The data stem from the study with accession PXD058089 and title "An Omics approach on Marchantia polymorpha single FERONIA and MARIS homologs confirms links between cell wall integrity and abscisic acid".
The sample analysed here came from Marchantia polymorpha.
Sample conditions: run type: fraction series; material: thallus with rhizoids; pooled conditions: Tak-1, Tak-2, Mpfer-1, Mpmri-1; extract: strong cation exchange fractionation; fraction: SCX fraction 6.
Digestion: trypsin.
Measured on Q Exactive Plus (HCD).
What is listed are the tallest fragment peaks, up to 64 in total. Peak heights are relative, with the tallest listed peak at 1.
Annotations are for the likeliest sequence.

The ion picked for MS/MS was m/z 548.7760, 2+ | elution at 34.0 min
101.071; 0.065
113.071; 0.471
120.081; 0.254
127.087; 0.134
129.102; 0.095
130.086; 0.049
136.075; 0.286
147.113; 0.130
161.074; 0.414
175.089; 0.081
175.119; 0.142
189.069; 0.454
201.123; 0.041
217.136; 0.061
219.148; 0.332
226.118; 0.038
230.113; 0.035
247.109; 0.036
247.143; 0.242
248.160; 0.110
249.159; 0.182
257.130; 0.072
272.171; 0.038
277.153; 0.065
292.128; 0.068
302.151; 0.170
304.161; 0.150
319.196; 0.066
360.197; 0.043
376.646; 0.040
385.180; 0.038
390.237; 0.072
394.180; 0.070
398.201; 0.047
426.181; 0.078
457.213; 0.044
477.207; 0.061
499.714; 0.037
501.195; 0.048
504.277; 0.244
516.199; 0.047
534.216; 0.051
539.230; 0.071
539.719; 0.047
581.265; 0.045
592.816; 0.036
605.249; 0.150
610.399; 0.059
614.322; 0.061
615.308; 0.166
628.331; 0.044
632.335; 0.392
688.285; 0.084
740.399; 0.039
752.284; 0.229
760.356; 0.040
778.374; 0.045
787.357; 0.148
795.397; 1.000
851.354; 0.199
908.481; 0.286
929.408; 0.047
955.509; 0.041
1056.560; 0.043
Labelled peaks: [(147.113, "y(1)"), (248.160, "y(2)"), (319.196, "y(3)"), (390.237, "y(4)"), (504.277, "y(5)"), (632.335, "y(6)"), (795.397, "y(7)"), (398.201, "y(7)^2"), (908.481, "y(8)"), (189.069, "b(2)"), (302.151, "b(3)"), (129.102, "y(1)-18"), (130.086, "y(1)-17"), (614.322, "y(6)-18"), (615.308, "y(6)-17"), (778.374, "y(7)-17"), (161.074, "a(2)"), (249.159, "int IY-28"), (277.153, "int IY"), (292.128, "int YQ"), (385.180, "int QNAA"), (477.207, "int YQNA"), (101.071, "Imm-Q"), (136.075, "Imm-Y")]
Peptide call: GMIYQNAATK, secure, 99%
Mods: none | Formula: C47H77N13O15S | Error: -0.8 ppm | Share of listed intensity explained: 54% | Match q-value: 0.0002 | Protein: Dirigent protein (Mp_3g24140, A0AAF6B485) | Organism: Marchantia polymorpha | Observed mass: 1095.537 Da
Probable second peptide in the scan: VFVM(+15.99)ADDER [z=2] - y(1) 175.119, b(2) 247.143, y(2) 304.161, y(4) 534.216, y(5) 605.249, y(6) 752.284, y(7) 851.354